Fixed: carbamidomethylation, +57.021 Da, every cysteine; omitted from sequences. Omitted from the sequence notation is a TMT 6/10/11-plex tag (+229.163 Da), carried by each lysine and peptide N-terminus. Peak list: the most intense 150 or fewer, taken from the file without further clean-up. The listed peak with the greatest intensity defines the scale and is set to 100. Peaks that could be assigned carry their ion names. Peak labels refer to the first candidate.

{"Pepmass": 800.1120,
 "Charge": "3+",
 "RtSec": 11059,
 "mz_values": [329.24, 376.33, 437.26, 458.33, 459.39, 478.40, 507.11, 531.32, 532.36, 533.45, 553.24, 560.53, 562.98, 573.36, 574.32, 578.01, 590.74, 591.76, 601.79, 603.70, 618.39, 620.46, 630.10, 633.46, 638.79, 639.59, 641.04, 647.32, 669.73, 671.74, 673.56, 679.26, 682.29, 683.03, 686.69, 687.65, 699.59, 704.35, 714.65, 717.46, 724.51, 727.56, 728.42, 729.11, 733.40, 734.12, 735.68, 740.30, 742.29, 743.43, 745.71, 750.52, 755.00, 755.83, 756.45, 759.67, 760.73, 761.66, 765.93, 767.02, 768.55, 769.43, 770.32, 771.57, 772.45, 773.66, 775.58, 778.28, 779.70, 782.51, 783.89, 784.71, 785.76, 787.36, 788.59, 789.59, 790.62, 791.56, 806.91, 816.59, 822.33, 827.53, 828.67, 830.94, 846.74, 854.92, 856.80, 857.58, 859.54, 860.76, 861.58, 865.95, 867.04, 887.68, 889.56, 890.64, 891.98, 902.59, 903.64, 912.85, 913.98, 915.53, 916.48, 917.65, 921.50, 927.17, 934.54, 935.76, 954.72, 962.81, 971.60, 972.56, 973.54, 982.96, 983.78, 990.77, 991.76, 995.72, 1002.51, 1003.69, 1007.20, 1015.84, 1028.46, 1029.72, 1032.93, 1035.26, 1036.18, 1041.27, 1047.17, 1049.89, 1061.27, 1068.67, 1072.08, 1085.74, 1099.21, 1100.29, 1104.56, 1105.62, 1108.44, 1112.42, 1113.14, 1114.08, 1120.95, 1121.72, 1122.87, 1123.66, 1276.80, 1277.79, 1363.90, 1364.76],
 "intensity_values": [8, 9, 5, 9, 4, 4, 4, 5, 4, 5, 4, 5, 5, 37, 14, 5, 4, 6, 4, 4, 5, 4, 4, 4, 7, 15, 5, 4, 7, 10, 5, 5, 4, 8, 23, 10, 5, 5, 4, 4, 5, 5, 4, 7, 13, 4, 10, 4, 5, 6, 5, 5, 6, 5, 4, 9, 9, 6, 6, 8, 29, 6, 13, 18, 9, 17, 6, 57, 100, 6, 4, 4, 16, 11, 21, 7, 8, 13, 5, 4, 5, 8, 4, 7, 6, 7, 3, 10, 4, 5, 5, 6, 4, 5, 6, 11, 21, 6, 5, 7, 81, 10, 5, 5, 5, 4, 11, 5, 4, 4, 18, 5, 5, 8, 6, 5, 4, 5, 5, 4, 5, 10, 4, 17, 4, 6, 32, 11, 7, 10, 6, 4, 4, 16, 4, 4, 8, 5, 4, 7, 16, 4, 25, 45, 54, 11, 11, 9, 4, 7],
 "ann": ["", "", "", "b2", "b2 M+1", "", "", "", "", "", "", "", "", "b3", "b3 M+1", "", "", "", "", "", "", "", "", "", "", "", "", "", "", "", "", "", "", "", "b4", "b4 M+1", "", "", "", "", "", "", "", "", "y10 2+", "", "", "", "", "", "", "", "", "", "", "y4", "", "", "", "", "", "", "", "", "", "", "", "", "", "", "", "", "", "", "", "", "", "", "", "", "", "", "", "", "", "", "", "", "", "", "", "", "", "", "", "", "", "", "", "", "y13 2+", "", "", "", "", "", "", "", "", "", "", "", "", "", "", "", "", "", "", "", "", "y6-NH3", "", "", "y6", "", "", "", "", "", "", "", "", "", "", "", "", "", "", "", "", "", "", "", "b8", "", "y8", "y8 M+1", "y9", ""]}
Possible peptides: {"VEDLTFTSPFCLQVKR": "firm"}
Molecular formula: C103[13C]8H178N24[15N]2O30S | Calculated monoisotopic mass: 2397.3132 Da | Cleavages seen: 8 of 15 | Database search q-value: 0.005

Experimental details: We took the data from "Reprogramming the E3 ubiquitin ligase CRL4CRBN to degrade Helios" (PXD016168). organism=Homo sapiens. Recorded for this sample: run type: fraction series; strain: Jurkat; material: cells; health: T-cell acute lymphoblastic leukemia cell line; time: 4 hours; tmt channels: vehicle (DMSO) x3, ALV1 1 µM, ALV2 1 µM; fraction: 24. The peptides result from digestion with trypsin. MS2 spectra: CID, acquired on Orbitrap Fusion Lumos. Low-resolution MS/MS; allow 0.5 m/z on fragment masses.